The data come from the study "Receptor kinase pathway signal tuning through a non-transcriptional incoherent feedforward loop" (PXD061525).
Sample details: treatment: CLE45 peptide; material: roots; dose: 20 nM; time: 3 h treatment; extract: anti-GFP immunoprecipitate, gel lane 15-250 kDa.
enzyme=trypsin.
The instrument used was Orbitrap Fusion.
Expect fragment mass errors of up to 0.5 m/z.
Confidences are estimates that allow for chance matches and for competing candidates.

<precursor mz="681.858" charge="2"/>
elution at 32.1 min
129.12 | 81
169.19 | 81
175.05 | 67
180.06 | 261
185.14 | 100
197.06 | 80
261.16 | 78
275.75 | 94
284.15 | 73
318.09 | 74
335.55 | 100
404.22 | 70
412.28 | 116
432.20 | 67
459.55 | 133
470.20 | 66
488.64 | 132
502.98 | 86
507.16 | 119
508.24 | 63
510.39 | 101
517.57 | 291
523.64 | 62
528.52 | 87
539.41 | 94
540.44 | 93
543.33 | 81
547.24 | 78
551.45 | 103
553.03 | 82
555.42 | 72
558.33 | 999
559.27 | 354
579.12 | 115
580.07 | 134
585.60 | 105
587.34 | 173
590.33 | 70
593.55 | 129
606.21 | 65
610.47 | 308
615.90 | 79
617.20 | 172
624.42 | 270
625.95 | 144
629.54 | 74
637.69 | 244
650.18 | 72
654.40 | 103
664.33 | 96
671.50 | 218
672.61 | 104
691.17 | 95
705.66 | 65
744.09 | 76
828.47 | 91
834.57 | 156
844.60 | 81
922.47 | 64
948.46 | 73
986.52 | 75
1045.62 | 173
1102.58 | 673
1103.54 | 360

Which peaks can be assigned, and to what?
y1-H2O	129.12
b2	261.16
b3	318.09
y3	404.22
y5	558.33
y5 13C	559.27
y6-NH3	654.40
a6	664.33
y6	671.50
y6 13C	672.61
y7	834.57
y8	948.46
y9	1045.62
y10	1102.58
y10 13C	1103.54

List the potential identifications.
IM(ox)GPNYIPGEKK
Estimated confidence: very high
Close rivals: none found

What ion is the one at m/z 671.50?
m/z 671.50 is due to y6, that is, the last 6 residues (IPGEKK), charge 1+.